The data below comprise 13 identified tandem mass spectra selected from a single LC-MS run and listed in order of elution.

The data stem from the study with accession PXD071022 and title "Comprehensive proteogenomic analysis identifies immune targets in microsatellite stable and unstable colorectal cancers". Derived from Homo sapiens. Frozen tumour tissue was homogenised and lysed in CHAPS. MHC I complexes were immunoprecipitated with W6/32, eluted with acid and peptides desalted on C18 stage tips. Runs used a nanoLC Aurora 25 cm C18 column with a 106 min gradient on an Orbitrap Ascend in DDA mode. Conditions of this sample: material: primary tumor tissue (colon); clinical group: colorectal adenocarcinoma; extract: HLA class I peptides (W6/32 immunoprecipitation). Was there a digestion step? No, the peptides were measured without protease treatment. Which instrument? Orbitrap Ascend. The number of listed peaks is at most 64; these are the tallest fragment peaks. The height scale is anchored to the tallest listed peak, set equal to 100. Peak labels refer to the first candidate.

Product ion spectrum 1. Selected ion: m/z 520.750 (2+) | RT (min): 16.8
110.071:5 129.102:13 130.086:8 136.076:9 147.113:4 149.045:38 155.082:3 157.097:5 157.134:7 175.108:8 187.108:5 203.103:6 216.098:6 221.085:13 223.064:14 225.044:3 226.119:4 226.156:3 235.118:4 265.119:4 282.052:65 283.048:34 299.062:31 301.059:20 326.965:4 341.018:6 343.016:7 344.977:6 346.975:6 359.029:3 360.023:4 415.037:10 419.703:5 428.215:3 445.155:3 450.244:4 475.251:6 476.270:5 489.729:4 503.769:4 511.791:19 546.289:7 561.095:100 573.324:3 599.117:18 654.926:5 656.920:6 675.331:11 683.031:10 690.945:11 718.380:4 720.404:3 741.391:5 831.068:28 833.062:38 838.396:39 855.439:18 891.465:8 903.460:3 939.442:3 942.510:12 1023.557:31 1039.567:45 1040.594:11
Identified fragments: 129.102 [y1-H2O], 130.086 [y1-NH3], 136.076 [immonium Y], 147.113 [y1], 175.108 [a2], 203.103 [b2], 419.703 [y8 2+], 475.251 [y5], 546.289 [y6], 675.331 [y7], 838.396 [y8], 939.442 [y9]
Proposed peptide: TTYEASGPSK 0.90
Matched intensity: 14%
Observed mass: 1039.485 Da

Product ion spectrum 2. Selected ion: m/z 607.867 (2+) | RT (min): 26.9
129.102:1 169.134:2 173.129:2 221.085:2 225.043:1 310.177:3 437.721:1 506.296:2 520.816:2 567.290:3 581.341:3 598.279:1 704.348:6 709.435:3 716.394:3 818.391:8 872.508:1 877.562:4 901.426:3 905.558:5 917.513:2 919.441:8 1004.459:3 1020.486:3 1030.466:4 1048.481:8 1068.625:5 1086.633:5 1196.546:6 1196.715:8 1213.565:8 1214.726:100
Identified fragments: 129.102 [y1-H2O], 310.177 [y2], 506.296 [y4], 520.816 [y9-H2O 2+], 581.341 [b5], 709.435 [b6], 877.562 [a8], 905.558 [b8], 1068.625 [b9], 1214.726 [precursor]
Proposed peptide: RVPVEKPVYK 0.90
Matched intensity: 59%
Observed mass: 1213.719 Da
Probable second peptide in the scan: RPPSEHNTEF, 2+, precursor 607.28. Ions: 567.290 [b5], 704.348 [b6], 818.391 [b7], 919.441 [b8], 1048.481 [b9]

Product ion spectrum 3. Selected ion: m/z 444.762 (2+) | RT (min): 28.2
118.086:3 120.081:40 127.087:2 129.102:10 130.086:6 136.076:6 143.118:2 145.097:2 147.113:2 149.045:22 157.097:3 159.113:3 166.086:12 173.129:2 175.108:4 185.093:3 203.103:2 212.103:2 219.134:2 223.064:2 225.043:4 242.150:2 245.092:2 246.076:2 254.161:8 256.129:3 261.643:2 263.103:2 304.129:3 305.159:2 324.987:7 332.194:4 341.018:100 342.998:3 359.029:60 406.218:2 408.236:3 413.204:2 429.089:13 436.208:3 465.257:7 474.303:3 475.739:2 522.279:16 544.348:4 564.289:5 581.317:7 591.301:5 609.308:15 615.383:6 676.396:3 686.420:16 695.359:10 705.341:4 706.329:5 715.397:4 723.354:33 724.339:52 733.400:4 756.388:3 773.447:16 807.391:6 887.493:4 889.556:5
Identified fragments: 129.102 [y1-H2O], 130.086 [y1-NH3], 147.113 [y1], 175.108 [a2], 185.093 [b2-H2O], 203.103 [b2], 256.129 [b3-H2O], 332.194 [y3], 544.348 [y5], 615.383 [y6], 686.420 [y7]
Proposed peptide: TTAAVLQGK 0.90
Matched intensity: 10%
Observed mass: 887.509 Da
Probable second peptide in the scan: RPPGGGSNF, 2+, precursor 444.72. Ions: 166.086 [y1], 254.161 [b2], 408.236 [b4], 465.257 [b5], 522.279 [b6], 609.308 [b7], 723.354 [b8]

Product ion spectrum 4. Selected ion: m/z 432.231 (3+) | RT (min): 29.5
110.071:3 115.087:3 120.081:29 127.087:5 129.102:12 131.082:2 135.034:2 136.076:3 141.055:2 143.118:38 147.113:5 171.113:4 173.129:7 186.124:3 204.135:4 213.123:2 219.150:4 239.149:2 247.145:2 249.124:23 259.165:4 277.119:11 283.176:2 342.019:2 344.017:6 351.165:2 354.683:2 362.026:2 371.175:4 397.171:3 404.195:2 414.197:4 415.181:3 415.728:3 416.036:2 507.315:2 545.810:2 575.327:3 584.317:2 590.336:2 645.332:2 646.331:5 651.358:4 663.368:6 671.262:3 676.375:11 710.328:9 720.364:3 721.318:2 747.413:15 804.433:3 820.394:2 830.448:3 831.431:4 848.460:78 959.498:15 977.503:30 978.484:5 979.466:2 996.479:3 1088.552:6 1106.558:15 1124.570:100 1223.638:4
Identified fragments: 120.081 [immonium F], 129.102 [y1-H2O], 143.118 [a2], 147.113 [y1], 171.113 [b2], 186.124 [y2-H2O], 204.135 [y2], 219.150 [internal VF-CO], 247.145 [internal VF], 249.124 [internal FE-CO], 277.119 [internal FE], 415.728 [y8-H2O 2+], 575.327 [y5], 676.375 [y6], 720.364 [b7], 747.413 [y7], 830.448 [y8-H2O], 831.431 [y8-NH3], 848.460 [y8], 959.498 [y9-H2O], 977.503 [y9], 1106.558 [y10-H2O], 1124.570 [y10], 1223.638 [y11]
Proposed peptide: AVFETATRNTGK 0.99
Matched intensity: 76%
Observed mass: 1293.671 Da

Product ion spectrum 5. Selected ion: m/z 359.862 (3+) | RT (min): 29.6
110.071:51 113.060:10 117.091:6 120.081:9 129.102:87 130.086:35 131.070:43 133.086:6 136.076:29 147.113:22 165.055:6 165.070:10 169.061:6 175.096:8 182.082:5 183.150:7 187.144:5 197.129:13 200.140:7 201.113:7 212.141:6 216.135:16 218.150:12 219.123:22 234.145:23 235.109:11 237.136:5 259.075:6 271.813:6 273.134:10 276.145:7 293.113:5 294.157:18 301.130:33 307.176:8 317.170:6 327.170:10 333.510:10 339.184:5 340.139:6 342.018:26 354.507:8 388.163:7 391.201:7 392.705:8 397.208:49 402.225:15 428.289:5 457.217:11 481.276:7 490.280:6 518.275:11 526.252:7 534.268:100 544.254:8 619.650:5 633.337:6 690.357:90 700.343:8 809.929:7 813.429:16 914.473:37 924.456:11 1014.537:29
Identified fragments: 110.071 [immonium H], 129.102 [y1-H2O], 130.086 [y1-NH3], 136.076 [immonium Y], 147.113 [y1], 216.135 [b2], 234.145 [y2], 388.163 [internal HYS], 397.208 [y3], 534.268 [y4]
Proposed peptide: KSISQHYSK 0.99
Matched intensity: 39%
Observed mass: 1076.564 Da

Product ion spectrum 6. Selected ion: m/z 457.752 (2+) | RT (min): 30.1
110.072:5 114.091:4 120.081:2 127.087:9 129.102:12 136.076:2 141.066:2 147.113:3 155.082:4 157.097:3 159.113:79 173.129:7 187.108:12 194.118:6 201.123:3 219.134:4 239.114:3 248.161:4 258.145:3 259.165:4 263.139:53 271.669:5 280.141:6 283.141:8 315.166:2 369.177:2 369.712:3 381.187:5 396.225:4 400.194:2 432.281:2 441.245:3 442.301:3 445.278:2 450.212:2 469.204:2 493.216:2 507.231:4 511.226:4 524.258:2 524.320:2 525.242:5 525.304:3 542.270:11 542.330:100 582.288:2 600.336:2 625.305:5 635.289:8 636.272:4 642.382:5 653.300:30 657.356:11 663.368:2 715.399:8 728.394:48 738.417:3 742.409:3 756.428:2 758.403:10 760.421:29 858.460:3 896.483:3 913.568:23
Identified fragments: 127.087 [internal PG-CO], 129.102 [y1-H2O], 147.113 [y1], 155.082 [internal PG], 159.113 [a2], 187.108 [b2], 258.145 [b3], 271.669 [y5 2+], 283.141 [internal PGQ], 396.225 [internal PGQL], 445.278 [y4], 525.304 [y5-NH3], 542.330 [y5], 657.356 [y6], 728.394 [y7]
Proposed peptide: SVADPGQLK 0.99
Matched intensity: 49%
Observed mass: 913.489 Da

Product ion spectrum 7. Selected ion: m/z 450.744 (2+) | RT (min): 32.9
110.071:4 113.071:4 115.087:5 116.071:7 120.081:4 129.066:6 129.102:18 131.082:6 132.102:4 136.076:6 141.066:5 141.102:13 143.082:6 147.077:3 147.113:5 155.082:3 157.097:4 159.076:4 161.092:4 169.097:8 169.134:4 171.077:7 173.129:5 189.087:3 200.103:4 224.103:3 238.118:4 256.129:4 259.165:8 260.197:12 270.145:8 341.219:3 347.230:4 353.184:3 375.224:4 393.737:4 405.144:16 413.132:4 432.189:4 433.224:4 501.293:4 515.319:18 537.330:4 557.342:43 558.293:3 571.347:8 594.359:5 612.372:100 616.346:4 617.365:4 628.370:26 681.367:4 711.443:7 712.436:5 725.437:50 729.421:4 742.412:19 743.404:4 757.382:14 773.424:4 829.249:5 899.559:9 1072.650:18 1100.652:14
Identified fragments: 129.102 [y1-H2O], 131.082 [a2], 141.066 [b2-H2O], 147.113 [y1], 159.076 [b2], 260.197 [y2], 375.224 [y3], 571.347 [y5], 628.370 [y6], 742.412 [y7]
Proposed peptide: GTNGPVDLK 0.90
Matched intensity: 18%
Observed mass: 899.473 Da

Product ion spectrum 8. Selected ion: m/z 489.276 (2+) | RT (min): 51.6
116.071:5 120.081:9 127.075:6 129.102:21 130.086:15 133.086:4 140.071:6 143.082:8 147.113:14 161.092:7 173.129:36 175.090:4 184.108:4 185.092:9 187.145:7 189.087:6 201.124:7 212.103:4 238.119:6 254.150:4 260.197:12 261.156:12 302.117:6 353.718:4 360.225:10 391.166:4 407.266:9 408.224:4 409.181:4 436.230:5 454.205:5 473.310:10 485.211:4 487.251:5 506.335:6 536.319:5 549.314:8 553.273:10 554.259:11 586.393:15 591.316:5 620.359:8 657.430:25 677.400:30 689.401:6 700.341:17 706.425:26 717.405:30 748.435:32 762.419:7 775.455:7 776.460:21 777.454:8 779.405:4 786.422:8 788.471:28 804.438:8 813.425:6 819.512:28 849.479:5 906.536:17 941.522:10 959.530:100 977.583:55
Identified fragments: 120.081 [immonium F], 129.102 [y1-H2O], 130.086 [y1-NH3], 147.113 [y1], 212.103 [b2-H2O], 260.197 [y2], 407.266 [y3], 454.205 [b5-H2O], 506.335 [y4], 553.273 [b6-H2O], 554.259 [b6-NH3], 677.400 [y6], 700.341 [b7-H2O], 748.435 [y7], 813.425 [b8-H2O], 849.479 [y8]
Proposed peptide: QTAGNVFLK 0.99
Matched intensity: 25%
Observed mass: 976.537 Da
Probable second peptide in the scan: ASLGLKFNK, 2+, precursor 489.29. Ions: 261.156 [y2], 408.224 [y3], 536.319 [y4], 706.425 [y6], 819.512 [y7], 906.536 [y8]

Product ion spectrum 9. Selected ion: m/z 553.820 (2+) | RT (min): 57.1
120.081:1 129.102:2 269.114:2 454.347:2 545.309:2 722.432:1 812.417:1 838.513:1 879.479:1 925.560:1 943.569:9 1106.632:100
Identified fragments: 269.114 [y2], 545.309 [precursor-NH3 2+], 722.432 [b6-NH3], 838.513 [b7], 879.479 [y7], 925.560 [b8], 1106.632 [precursor]
Proposed peptide: RARELLVSY 0.90
Matched intensity: 88%
Observed mass: 1105.625 Da

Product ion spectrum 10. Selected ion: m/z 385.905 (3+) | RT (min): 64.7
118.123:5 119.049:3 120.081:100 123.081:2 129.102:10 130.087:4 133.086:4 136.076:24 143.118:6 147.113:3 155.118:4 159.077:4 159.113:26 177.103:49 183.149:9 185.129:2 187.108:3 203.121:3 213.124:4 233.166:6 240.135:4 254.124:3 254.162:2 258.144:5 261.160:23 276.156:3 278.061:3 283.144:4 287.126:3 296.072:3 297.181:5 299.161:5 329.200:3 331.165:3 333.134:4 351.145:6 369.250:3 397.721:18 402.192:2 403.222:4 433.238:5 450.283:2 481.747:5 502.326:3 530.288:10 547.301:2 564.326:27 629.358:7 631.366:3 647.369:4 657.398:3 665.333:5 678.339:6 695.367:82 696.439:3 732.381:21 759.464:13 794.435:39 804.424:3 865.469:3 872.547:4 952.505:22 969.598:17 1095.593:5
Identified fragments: 129.102 [y1-H2O], 130.087 [y1-NH3], 147.113 [y1], 159.113 [a2], 187.108 [b2], 258.144 [y2-H2O], 276.156 [y2], 502.326 [y4], 631.366 [y5], 759.464 [y6], 872.547 [y7], 969.598 [y8]
Proposed peptide: SVPLKELIEK 0.90
Matched intensity: 14%
Observed mass: 1154.693 Da

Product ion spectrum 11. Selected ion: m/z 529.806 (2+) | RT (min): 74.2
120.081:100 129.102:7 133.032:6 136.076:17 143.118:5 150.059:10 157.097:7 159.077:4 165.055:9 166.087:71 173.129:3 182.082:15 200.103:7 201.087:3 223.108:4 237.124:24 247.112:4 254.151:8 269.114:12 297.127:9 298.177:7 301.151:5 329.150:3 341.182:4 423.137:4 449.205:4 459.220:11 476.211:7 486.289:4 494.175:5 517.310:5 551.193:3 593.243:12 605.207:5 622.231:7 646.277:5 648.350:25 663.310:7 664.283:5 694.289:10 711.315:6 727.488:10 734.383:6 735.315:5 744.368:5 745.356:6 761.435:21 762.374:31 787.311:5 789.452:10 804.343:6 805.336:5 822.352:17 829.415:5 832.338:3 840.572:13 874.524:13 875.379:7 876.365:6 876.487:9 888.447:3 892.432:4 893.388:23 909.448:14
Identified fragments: 157.097 [a2], 298.177 [b3], 486.289 [y8 2+], 517.310 [y4], 648.350 [y5], 761.435 [y6], 874.524 [y7]
Proposed peptide: SPLLMQRTL 0.90
Matched intensity: 12%
Observed mass: 1057.597 Da

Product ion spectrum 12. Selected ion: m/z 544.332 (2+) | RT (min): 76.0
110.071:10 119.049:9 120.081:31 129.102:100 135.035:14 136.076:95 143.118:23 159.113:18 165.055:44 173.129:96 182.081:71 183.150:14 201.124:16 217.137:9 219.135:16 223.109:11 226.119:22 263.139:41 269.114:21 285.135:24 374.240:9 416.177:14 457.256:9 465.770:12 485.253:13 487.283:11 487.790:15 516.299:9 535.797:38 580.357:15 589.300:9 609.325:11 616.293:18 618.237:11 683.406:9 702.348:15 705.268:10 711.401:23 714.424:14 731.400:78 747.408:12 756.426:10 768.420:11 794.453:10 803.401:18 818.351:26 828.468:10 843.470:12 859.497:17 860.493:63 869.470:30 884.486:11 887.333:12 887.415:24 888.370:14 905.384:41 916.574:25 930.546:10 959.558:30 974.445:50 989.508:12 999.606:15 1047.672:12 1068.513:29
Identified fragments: 374.240 [y3], 714.424 [b6], 747.408 [y6], 828.468 [b7], 843.470 [y7-NH3], 860.493 [y7], 959.558 [y8]
Proposed peptide: KVLELMNKL 0.90
Matched intensity: 10%
Observed mass: 1086.649 Da
Probable second peptide in the scan: SIFHMSDSY, 2+, precursor 543.73. Ions: 182.081 [y1], 201.124 [b2], 269.114 [y2], 485.253 [b4], 616.293 [b5], 818.351 [b7], 905.384 [b8]

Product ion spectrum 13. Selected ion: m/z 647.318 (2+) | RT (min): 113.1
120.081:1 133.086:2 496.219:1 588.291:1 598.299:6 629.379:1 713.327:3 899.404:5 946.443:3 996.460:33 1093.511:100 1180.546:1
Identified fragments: 120.081 [immonium F], 496.219 [internal PPWD], 598.299 [y4], 713.327 [y5], 899.404 [y6], 996.460 [y7], 1093.511 [y8], 1180.546 [y9]
Proposed peptide: ISPPWDFREF 0.99
Matched intensity: 96%
Observed mass: 1292.621 Da